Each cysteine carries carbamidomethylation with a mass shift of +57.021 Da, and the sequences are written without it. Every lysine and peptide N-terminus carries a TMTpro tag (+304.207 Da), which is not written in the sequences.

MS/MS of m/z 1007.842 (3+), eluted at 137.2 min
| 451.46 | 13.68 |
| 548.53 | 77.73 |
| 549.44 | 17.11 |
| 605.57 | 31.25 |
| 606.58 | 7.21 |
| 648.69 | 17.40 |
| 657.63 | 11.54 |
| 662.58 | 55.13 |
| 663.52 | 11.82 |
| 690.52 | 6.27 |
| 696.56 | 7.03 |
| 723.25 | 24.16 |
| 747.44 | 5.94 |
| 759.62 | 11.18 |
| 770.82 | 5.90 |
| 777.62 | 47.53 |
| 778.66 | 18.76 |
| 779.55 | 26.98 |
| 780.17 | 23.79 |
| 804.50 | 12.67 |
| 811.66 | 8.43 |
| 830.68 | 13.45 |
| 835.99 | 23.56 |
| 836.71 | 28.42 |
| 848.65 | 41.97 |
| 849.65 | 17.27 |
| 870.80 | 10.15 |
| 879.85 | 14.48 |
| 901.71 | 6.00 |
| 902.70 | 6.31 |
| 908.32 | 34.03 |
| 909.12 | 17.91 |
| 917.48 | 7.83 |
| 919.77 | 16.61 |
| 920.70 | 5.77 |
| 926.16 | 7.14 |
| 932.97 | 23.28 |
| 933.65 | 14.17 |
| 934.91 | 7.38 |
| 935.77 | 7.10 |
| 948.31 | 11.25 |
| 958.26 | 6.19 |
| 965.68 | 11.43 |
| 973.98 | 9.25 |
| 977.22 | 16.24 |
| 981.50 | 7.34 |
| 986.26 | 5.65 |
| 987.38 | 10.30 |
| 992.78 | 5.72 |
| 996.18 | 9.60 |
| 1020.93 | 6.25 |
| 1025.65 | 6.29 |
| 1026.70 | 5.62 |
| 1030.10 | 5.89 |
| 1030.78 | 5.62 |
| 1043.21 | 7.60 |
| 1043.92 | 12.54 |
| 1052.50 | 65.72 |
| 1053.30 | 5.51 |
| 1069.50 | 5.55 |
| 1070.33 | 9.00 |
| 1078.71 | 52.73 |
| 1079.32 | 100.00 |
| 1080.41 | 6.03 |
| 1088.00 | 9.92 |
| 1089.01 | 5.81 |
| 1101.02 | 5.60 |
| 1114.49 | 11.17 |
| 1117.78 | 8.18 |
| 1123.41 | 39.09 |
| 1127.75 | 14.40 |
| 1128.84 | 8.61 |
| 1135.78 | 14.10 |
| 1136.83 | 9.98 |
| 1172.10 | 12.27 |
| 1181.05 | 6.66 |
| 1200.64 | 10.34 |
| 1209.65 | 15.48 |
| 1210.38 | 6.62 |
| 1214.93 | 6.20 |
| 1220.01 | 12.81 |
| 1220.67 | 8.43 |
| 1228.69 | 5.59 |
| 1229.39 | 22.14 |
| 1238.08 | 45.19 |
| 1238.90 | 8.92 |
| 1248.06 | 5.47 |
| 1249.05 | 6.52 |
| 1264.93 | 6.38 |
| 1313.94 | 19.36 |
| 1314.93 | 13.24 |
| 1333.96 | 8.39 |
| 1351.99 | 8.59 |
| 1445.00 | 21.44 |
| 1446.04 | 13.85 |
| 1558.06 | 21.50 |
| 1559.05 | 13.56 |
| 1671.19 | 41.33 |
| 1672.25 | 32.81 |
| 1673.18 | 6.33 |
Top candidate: YDIDTNTWMLLSEDTAADGGPK
Certainty: very strong, 99%
Mods: only the fixed ones
Elemental formula: C120[13C]14H207N27[15N]4O45S
Bond coverage: 16 of 21
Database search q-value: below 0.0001
Organism: Homo sapiens
Neutral mass: 3020.504 Da
Peaks accounted for:
ion	m/z
y1	451.46
y2	548.53
y3	605.57
y4	662.58
y5	777.62
y6	848.65
y7	919.77
y9	1135.78
y10	1264.93
y15++	948.31
b3	696.56
b4	811.66
b6	1026.70
b7	1127.75
b8++	657.63
b10	1558.06
b11++	835.99
b12++	879.85
b15++	1052.50
b16++	1088.00
b17++	1123.41
y5-H2O	759.62
y7-H2O	901.71
y7-NH3	902.70
y9-H2O	1117.78
b12-H2O++	870.80
b14-H2O++	992.78
b15-H2O++	1043.21
b16-H2O++	1078.71
b20-H2O++	1228.69
y2 isotope	549.44
y3 isotope	606.58
y4 isotope	663.52
y5 isotope	778.66
y6 isotope	849.65
y7 isotope	920.70
b7 isotope	1128.84
y9 isotope	1136.83
b10 isotope	1559.05

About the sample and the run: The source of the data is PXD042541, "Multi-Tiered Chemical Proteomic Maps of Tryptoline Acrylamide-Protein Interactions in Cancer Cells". The origin of the sample is Homo sapiens. Recorded for this sample: strain: Ramos; material: cells. The digesting enzyme was trypsin. Fragmented using CID. Fragments were measured at unit resolution, so match them within 0.5 m/z.